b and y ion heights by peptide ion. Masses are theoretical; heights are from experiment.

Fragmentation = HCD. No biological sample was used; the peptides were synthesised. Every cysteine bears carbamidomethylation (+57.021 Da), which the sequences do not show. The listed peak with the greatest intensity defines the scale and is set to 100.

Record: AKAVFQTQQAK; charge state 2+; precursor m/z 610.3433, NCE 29
147.113[6](y(1)) 200.139[52](b(2)) 218.150[11](y(2)) 271.176[21](b(3)) 346.208[7](y(3))
370.245[16](b(4)) 425.725[3](y(7)²⁺) 474.267[10](y(4)) 517.313[5](b(5)) 574.825[18](y(10)²⁺)
575.315[30](y(5)) 645.372[3](b(6)) 703.373[24](y(6)) 746.420[2](b(7)) 850.442[91](y(7))
874.478[5](b(8)) 949.510[51](y(8)) 1002.537[6](b(9)) 1020.547[100](y(9)) 1073.574[3](b(10))

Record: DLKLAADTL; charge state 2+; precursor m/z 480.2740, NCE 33
132.102[100](y(1)) 229.118[12](b(2)) 233.150[58](y(2)) 357.213[16](b(3)) 470.297[34](b(4))
541.334[31](b(5)) 612.372[27](b(6)) 727.398[59](b(7)) 731.430[20](y(7)) 828.446[16](b(8))

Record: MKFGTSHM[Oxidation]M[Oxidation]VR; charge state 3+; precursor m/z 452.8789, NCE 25
175.119[3](y(1)) 260.143[10](b(2)) 274.187[1](y(2)) 284.633[1](y(4)²⁺) 353.162[2](y(5)²⁺)
395.189[1](b(7)²⁺) 396.678[3](y(6)²⁺) 407.211[3](b(3)) 421.223[1](y(3)) 447.202[7](y(7)²⁺)
475.713[15](y(8)²⁺) 549.247[100](y(9)²⁺) 568.258[3](y(4)) 613.294[27](y(10)²⁺) 705.317[1](y(5))
792.349[1](y(6)) 950.418[1](y(8))

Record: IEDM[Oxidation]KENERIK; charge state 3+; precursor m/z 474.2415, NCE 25
147.113[1](y(1)) 208.653[1](y(3)²⁺) 243.134[15](b(2)) 260.197[1](y(2)) 317.149[1](b(5)²⁺)
330.195[2](y(5)²⁺) 358.161[2](b(3)) 381.671[1](b(6)²⁺) 394.717[1](y(6)²⁺) 416.298[2](y(3))
458.764[2](y(7)²⁺) 503.213[1](b(8)²⁺) 505.196[1](b(4)) 532.282[11](y(8)²⁺) 545.341[1](y(4))
589.795[85](y(9)²⁺) 633.291[1](b(5)) 637.806[1](b(10)²⁺) 654.317[100](y(10)²⁺) 659.383[2](y(5))
762.334[1](b(6)) 788.426[2](y(6)) 916.521[1](y(7))

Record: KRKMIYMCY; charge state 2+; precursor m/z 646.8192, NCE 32
182.081[32](y(1)) 285.203[5](b(2)) 342.112[100](y(2)) 410.747[17](b(6)²⁺) 473.152[8](y(3))
476.267[36](b(7)²⁺) 544.339[12](b(4)) 556.282[45](b(8)²⁺) 657.423[35](b(5)) 820.486[43](b(6))
951.527[64](b(7))

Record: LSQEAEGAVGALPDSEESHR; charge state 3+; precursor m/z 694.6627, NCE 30
175.119[6](y(1)) 201.123[7](b(2)) 312.178[2](y(2)) 329.182[8](b(3)) 372.667[2](y(6)²⁺)
399.210[5](y(3)) 430.181[1](y(7)²⁺) 458.225[2](b(4)) 478.707[42](y(8)²⁺) 528.253[4](y(4))
529.262[4](b(5)) 535.249[8](y(9)²⁺) 599.278[10](y(11)²⁺) 648.813[8](y(12)²⁺) 657.295[3](y(5))
658.304[3](b(6)) 684.331[4](y(13)²⁺) 712.842[9](y(14)²⁺) 715.326[1](b(7)) 744.327[14](y(6))
777.363[7](y(15)²⁺) 786.363[3](b(8)) 812.882[11](y(16)²⁺) 859.354[8](y(7)) 877.403[4](y(17)²⁺)
885.431[5](b(9)) 942.453[3](b(10)) 956.407[100](y(8)) 1013.490[4](b(11)) 1069.491[16](y(9))
1140.528[7](y(10)) 1197.549[28](y(11)) 1296.618[7](y(12)) 1424.676[2](y(14)) 1425.686[1](b(15))

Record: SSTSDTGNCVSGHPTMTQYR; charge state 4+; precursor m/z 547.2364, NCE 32
175.071[44](b(2)) 175.119[36](y(1)) 338.182[11](y(2)) 448.718[11](y(7)²⁺) 479.552[9](y(12)³⁺)
517.248[18](y(8)²⁺) 545.759[7](y(9)²⁺) 589.275[66](y(10)²⁺) 636.247[7](b(7)) 638.809[38](y(11)²⁺)
698.329[20](y(5)) 718.824[33](y(12)²⁺) 804.356[15](y(14)²⁺) 896.429[100](y(7)) 1177.542[10](y(10))

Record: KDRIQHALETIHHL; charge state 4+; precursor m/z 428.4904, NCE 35
132.102[17](y(1)) 203.614[4](y(3)²⁺) 260.156[7](y(4)²⁺) 269.161[100](y(2)) 283.828[2](b(7)³⁺)
310.679[6](y(5)²⁺) 364.537[3](b(9)³⁺) 389.720[71](b(6)²⁺) 400.230[4](b(3)) 406.220[70](y(3))
425.238[98](b(7)²⁺) 481.780[39](b(8)²⁺) 519.304[12](y(4)) 528.286[5](y(13)³⁺) 546.301[28](b(9)²⁺)
596.825[17](b(10)²⁺) 620.352[20](y(5)) 641.373[8](b(5)) 653.367[5](b(11)²⁺) 721.897[4](b(12)²⁺)
749.394[13](y(6)) 778.432[4](b(6)) 933.515[3](y(8))

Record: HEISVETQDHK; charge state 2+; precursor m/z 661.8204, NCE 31
267.109[100](b(2)) 284.172[41](y(2)) 380.193[35](b(3)) 467.225[9](b(4)) 588.768[13](b(10)²⁺)
628.305[10](y(5)) 757.348[17](y(6)) 856.416[10](y(7)) 943.448[38](y(8)) 1039.469[31](b(9))
1056.532[78](y(9)) 1185.575[27](y(10))

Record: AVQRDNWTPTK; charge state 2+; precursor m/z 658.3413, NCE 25
147.113[15](y(1)) 171.113[3](b(2)) 248.160[3](y(2)) 345.213[100](y(3)) 446.261[14](y(4))
455.272[2](b(4)) 486.238[2](b(8)²⁺) 570.299[13](b(5)) 573.289[4](y(9)²⁺) 684.342[3](b(6))
746.383[10](y(6)) 861.410[3](y(7)) 870.422[21](b(7)) 971.469[98](b(8)) 1169.570[10](b(10))

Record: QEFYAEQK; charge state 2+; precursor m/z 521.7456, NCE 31
147.113[46](y(1)) 258.108[29](b(2)) 275.171[39](y(2)) 319.661[4](y(5)²⁺) 393.195[10](y(6)²⁺)
404.214[21](y(3)) 405.177[9](b(3)) 475.251[100](y(4)) 638.314[74](y(5)) 785.383[58](y(6))
914.425[7](y(7))